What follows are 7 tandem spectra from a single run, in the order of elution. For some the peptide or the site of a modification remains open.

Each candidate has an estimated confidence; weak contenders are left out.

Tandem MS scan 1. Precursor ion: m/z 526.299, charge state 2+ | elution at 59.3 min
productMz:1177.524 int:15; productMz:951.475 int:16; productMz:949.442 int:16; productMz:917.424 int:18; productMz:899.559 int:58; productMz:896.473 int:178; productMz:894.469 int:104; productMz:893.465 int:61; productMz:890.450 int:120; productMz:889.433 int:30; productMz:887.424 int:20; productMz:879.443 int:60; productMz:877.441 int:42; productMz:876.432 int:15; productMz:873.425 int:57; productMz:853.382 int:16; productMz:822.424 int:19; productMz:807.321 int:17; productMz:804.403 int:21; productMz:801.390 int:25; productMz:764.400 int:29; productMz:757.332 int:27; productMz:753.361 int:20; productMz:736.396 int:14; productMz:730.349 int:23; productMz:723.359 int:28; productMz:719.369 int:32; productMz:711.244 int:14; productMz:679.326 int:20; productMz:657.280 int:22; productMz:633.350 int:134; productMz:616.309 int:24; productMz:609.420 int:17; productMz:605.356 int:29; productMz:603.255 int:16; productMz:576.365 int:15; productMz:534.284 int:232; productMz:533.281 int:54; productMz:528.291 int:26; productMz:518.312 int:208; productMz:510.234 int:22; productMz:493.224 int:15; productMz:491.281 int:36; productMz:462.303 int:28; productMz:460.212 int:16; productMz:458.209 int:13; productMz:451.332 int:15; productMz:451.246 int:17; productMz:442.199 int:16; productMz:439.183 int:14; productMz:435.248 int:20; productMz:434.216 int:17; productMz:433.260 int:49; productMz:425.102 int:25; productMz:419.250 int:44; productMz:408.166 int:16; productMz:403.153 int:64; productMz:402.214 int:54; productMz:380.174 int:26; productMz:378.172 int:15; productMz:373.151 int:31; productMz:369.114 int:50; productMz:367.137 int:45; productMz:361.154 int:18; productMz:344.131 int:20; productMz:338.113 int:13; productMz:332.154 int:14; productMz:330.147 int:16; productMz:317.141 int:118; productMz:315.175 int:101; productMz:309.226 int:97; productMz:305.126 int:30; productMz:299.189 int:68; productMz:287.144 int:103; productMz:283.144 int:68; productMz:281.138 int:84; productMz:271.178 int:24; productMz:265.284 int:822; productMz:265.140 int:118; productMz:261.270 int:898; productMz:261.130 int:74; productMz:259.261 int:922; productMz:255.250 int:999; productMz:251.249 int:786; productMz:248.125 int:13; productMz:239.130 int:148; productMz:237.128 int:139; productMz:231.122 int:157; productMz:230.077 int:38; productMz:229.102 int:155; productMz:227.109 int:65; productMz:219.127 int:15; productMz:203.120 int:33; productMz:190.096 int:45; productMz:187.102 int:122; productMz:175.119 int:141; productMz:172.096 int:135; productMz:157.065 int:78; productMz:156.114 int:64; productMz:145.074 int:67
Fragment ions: nothing assigned
Match: unidentified

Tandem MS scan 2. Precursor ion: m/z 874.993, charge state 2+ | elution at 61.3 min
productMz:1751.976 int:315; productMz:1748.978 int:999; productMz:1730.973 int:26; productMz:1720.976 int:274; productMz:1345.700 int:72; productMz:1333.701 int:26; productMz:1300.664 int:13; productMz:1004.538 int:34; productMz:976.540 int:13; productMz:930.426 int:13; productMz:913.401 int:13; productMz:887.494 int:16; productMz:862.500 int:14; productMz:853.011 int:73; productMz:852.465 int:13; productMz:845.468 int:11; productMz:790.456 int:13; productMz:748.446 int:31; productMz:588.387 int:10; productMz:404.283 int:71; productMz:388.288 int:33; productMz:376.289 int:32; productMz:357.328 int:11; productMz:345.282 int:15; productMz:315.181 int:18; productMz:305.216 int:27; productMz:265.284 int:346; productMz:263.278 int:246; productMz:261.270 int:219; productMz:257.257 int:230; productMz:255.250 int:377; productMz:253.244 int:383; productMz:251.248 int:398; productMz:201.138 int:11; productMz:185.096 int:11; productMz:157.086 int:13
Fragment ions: nothing assigned
Match: unidentified

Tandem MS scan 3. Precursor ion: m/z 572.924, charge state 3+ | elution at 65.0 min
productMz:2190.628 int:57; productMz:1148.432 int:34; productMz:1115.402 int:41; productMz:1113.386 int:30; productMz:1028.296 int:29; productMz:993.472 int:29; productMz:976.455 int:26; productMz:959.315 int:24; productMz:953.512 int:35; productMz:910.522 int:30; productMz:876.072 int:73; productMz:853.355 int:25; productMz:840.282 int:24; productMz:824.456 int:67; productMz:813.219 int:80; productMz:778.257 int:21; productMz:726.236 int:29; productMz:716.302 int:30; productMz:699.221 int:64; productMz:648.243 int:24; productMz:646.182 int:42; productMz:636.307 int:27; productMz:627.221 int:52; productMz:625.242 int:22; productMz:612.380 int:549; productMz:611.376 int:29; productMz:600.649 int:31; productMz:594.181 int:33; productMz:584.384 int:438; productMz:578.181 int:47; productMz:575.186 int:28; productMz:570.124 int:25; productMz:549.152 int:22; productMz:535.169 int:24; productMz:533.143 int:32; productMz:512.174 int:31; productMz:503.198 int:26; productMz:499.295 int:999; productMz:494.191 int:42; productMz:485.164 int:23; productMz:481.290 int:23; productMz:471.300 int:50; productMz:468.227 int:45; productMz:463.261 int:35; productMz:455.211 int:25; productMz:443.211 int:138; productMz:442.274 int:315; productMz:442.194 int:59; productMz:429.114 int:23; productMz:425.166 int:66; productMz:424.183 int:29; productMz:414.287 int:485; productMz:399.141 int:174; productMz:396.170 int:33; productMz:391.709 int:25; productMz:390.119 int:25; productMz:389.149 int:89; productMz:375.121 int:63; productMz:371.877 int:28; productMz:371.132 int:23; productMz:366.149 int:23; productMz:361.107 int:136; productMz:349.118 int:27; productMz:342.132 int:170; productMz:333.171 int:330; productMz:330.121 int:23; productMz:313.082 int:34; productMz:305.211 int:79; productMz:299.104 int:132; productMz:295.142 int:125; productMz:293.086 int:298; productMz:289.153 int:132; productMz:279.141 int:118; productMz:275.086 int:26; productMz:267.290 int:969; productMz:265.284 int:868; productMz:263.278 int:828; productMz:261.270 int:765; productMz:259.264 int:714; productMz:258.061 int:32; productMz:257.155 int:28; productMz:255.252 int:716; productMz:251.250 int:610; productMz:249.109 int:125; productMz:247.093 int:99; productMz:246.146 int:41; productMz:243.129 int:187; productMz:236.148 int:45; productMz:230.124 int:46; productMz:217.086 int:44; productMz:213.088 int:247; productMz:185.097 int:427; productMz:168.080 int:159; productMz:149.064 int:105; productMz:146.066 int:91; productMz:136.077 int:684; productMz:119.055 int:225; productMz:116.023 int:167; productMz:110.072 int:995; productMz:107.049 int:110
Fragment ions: nothing assigned
Match: not identified

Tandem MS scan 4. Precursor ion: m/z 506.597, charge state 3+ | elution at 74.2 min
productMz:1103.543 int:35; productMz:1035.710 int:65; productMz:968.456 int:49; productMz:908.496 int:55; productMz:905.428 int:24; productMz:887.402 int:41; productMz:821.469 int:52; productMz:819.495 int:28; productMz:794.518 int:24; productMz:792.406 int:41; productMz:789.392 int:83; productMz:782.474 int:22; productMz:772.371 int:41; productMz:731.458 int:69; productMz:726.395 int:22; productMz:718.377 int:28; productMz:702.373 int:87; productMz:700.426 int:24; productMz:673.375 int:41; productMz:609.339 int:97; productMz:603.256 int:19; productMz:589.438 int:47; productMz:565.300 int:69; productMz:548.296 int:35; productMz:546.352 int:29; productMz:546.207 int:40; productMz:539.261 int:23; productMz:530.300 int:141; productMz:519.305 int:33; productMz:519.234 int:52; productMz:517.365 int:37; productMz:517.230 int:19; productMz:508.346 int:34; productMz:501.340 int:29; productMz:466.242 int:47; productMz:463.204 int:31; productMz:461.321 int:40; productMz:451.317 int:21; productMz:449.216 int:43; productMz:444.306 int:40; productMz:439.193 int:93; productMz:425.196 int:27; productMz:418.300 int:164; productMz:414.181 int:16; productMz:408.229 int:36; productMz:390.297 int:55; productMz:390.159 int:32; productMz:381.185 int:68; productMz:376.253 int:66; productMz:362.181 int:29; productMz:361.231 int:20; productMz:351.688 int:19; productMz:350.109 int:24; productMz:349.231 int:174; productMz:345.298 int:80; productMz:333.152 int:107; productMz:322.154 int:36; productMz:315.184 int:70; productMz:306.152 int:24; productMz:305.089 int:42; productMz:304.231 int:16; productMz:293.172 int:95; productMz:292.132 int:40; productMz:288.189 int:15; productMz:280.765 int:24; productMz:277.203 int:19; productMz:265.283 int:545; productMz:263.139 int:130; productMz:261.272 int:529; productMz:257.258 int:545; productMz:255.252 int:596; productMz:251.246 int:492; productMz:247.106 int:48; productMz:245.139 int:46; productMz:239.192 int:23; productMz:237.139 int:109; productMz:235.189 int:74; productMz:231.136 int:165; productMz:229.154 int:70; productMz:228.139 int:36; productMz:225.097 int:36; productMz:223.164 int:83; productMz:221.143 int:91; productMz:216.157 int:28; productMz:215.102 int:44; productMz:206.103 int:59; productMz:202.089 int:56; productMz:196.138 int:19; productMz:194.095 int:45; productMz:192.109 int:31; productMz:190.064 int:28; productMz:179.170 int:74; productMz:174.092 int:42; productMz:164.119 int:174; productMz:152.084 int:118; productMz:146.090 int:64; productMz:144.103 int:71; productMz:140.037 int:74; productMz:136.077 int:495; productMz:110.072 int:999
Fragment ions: nothing assigned
Match: no confident match

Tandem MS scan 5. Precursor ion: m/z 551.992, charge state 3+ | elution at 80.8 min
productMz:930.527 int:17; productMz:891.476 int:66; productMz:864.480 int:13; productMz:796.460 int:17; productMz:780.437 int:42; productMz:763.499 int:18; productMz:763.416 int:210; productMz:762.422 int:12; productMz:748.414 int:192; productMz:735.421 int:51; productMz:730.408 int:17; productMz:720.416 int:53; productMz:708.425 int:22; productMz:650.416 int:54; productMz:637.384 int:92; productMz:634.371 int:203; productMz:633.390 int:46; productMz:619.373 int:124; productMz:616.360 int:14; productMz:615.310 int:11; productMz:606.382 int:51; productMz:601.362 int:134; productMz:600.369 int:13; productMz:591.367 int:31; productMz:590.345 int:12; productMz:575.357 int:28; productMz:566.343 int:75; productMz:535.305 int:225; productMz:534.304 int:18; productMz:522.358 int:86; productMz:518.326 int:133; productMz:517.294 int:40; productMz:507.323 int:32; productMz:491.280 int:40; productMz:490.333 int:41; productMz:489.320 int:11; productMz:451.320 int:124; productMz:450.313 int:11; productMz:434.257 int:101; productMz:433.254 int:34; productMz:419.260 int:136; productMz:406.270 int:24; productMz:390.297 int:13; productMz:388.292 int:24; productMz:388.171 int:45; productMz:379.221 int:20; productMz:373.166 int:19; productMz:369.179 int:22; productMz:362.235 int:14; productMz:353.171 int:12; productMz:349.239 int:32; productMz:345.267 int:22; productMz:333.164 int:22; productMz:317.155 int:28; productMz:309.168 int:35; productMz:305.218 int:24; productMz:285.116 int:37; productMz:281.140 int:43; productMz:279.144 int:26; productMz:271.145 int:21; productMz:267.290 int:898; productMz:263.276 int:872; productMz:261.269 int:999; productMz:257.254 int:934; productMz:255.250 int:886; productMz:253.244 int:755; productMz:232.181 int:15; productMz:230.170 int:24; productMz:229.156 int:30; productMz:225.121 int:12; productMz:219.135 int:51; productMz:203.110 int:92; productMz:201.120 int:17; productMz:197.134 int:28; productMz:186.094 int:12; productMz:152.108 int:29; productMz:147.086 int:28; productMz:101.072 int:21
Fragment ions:
451.320,y1
522.358,y2
650.416,y3
763.499,y4
434.257,b1
535.305,b2
634.371,b3
763.416,b4
891.476,b5
633.390,y3-NH3
517.294,b2-H2O
616.360,b3-H2O
606.382,a3
735.421,a4
101.072,imm(Q)
Match: [TMTpro]-ETVEQLQAK[TMTpro], probability 90%
Modified residues: a TMTpro tag on the N-terminus and a TMTpro tag on K9; Molecular formula: C60[13C]14H126N14[15N]4O23; Theoretical neutral mass: 1652.9594 Da; Intensity explained: 15%; Bond coverage: 8 of 8; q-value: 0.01; Order taken from the database: none
Probable second peptide in the scan: [TMTpro]-GGVTEISAADK[TMTpro], 3+, precursor 552.65. Ions: b2 419.260, b3 518.326, y2 566.343, b4 619.373, y3 637.384, y4 708.425, b5 748.414

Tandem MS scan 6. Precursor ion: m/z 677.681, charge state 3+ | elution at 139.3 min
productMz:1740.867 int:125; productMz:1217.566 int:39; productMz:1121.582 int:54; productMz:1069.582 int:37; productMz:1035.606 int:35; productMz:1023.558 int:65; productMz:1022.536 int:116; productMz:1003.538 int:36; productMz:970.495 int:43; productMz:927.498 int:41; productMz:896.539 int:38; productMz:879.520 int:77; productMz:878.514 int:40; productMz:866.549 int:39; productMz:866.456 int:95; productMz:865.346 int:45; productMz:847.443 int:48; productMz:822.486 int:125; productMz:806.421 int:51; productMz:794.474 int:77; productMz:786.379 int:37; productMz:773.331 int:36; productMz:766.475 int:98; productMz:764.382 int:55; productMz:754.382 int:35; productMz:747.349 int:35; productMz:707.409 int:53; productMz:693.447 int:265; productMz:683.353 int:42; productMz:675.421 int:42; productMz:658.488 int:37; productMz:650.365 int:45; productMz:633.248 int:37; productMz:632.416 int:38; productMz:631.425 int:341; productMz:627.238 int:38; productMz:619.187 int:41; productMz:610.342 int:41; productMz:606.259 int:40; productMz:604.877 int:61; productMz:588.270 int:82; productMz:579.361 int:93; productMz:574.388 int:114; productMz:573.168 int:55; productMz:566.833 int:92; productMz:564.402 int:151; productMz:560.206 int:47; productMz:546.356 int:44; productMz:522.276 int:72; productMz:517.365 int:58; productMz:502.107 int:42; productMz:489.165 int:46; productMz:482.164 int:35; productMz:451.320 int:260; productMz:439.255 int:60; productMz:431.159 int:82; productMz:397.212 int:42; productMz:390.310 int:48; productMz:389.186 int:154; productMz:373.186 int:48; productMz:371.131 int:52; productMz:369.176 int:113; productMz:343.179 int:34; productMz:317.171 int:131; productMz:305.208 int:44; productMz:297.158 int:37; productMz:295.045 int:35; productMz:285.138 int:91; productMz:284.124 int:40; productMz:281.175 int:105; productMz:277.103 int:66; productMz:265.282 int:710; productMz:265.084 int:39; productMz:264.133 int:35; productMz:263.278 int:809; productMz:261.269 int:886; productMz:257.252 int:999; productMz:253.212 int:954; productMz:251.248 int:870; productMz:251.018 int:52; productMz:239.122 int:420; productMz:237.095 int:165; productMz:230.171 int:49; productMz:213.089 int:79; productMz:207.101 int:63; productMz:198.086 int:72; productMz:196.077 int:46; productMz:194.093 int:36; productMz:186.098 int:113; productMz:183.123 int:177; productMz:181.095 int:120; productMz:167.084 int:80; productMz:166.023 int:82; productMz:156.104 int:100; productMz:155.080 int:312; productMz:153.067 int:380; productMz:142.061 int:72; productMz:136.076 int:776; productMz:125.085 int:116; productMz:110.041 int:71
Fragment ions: nothing assigned
Match: unassigned

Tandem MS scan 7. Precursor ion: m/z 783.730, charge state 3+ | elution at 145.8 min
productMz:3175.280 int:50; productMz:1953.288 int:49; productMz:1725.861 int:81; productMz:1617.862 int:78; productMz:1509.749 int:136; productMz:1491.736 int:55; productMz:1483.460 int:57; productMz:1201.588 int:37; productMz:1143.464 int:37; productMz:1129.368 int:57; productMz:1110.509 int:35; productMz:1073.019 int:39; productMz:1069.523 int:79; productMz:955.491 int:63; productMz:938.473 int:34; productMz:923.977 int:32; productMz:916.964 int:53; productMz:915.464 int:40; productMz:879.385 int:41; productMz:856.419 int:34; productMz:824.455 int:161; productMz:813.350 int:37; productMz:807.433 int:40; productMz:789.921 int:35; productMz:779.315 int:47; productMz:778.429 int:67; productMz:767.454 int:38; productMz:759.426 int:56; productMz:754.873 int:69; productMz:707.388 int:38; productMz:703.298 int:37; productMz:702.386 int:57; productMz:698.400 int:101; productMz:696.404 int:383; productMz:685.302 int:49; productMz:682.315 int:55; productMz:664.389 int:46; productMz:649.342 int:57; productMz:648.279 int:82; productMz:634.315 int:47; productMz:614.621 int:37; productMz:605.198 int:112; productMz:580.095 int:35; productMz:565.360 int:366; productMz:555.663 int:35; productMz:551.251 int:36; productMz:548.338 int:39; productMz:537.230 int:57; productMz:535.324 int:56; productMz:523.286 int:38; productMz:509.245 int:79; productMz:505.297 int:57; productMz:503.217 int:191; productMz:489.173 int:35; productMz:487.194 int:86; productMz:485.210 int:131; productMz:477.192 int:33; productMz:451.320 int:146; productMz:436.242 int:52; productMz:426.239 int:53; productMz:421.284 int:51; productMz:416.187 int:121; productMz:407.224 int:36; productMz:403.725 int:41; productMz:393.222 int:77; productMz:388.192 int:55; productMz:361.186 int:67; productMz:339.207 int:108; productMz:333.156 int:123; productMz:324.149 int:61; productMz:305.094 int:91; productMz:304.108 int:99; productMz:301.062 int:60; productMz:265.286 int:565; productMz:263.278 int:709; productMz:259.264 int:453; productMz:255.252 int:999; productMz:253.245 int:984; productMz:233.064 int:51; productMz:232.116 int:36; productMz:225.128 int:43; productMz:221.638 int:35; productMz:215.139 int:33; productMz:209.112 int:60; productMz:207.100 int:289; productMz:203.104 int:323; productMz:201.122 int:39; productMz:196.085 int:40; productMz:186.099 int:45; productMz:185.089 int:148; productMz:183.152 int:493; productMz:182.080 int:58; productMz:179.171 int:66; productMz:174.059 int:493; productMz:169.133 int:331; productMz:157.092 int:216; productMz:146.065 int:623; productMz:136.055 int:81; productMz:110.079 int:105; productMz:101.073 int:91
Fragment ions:
451.320,y1
565.360,y2
696.404,y3
824.455,y4
955.491,y5
754.873,y10++
923.977,y13++
174.059,b1
416.187,b3
503.217,b4
938.473,b8
548.338,y2-NH3
807.433,y4-NH3
1491.736,y10-NH3
915.464,y13-NH3++
485.210,b4-H2O
146.065,a1
388.192,a3
489.173,internal NENM
535.324,internal PLQPV
685.302,internal PVNENM
Match: [Acetyl]-MELSPLQPVNENMQMNK[TMTpro], probability 90%
Modified residues: acetylation on the N-terminus and a TMTpro tag on K17; Molecular formula: C93[13C]7H166N24[15N]2O32S3; Theoretical neutral mass: 2348.1499 Da; Intensity explained: 25%; Bond coverage: 10 of 16; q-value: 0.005; Taxon: Cricetulus griseus; Order taken from the database: E2-L3, P5-Q7, V9-N12

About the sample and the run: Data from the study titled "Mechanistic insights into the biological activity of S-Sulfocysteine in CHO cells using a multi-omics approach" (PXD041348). The sample was sourced from Cricetulus griseus. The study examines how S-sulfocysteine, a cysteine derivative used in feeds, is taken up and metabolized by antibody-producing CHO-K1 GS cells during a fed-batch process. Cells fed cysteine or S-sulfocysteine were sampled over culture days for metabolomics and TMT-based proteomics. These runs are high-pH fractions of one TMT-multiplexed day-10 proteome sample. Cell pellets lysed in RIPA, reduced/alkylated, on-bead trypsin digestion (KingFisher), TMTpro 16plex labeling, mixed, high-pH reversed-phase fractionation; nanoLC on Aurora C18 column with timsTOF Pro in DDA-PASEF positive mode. enzyme=trypsin. The experiment used timsTOF Pro as its mass spectrometer.